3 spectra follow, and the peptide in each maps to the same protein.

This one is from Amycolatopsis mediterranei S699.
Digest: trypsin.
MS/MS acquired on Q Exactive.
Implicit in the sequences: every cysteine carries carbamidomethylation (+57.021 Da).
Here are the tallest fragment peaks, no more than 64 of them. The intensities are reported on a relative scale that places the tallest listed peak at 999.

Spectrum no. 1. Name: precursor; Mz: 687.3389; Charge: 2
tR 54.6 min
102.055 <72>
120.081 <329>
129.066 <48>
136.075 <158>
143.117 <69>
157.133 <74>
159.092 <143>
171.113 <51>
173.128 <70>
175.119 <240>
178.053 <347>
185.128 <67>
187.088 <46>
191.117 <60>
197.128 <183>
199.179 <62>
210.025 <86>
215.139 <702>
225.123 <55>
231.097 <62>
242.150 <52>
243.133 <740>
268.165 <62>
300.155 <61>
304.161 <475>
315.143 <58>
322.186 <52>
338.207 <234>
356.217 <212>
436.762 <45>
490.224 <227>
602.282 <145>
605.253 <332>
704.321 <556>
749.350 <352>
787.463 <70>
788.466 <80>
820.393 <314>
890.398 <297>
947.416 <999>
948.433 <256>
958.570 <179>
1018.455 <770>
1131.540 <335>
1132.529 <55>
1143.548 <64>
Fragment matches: a_1 102.055; int(AG) 129.066; int(LA-CO) 157.133; imm. W 159.092; y_1 175.119; int(LA) 185.128; a_2 215.139; b_2-H2O 225.123; int(LAG) 242.150; b_2 243.133; y_2 304.161; int(AGW) 315.143; b_3-H2O 338.207; b_3 356.217; y_4 490.224; y_5 605.253; y_6 704.321; y_7 890.398; y_8 947.416; y_9 1018.455; y_10 1131.540
Peptide call: ELLAGWVDADER [confident]

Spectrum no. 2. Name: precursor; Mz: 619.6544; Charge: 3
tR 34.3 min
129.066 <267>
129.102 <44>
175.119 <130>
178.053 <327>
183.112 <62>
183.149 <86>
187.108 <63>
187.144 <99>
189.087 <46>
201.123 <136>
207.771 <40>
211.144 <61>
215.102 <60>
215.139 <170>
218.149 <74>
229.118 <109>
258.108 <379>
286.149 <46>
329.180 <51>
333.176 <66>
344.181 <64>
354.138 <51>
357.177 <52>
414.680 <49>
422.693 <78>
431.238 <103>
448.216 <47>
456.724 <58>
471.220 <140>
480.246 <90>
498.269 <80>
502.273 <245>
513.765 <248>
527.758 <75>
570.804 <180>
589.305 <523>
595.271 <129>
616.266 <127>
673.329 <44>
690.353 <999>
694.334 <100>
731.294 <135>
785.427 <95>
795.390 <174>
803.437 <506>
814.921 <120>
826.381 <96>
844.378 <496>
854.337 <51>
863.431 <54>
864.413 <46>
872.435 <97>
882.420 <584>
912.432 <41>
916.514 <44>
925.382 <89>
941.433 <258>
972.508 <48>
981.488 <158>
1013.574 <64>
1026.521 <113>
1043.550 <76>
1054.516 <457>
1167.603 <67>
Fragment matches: y_1 175.119; int(PL-CO) 183.149; int(LT-CO) 187.144; int(TS) 189.087; a_2 201.123; int(PL) 211.144; int(LT) 215.139; b_2 229.118; y_2-NH3 286.149; b_7++ 422.693; y_3 431.238; b_8++ 471.220; y_4 502.273; b_9++ 527.758; y_5 589.305; y_6-NH3 673.329; y_6 690.353; y_7-H2O 785.427; y_7 803.437; y_14++ 814.921; b_7 844.378; y_15-H2O++ 863.431; y_15++ 872.435; y_8 916.514; b_8 941.433; y_9 1013.574; a_9 1026.521; b_9 1054.516; b_10 1167.603
Peptide call: IDTNREDPLLTSAQQR [confident]

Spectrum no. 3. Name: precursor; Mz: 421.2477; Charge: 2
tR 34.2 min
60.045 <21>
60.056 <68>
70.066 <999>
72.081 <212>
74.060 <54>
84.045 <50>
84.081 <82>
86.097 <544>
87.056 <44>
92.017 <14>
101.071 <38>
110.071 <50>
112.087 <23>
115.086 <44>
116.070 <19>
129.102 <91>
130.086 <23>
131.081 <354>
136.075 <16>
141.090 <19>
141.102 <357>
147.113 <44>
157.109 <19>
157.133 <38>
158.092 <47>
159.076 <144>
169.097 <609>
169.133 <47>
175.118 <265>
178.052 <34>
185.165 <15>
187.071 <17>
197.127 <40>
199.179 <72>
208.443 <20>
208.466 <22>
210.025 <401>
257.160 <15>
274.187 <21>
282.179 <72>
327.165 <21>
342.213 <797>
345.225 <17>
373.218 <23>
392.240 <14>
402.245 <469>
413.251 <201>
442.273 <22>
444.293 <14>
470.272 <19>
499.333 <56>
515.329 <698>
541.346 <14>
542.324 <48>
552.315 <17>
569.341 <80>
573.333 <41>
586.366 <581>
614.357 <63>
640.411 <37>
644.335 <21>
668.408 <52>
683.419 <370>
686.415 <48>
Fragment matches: a_1 60.045; imm. P 70.066; imm. V 72.081; imm. L/I 86.097; imm. R-NH3 112.087; a_2 131.081; int(AP-CO) 141.102; y_1-H2O 157.109; y_1-NH3 158.092; b_2 159.076; int(AP) 169.097; y_1 175.118; y_2-NH3 257.160; y_2 274.187; int(PAI) 282.179; b_4 327.165; y_7++ 342.213; y_3 345.225; y_4 402.245; y_5 515.329; y_6-NH3 569.341; y_6 586.366; y_7 683.419
Peptide call: SAPAIGAVR [confident]

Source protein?
HNH endonuclease (RAM_47330, A0A9R0PBN2).

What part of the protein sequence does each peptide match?
IDTNREDPLLTSAQQR (47-62), SAPAIGAVR (81-89), ELLAGWVDADER (173-184).

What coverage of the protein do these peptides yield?
The peptides cover 37 of the 214 residues, i.e. 17%.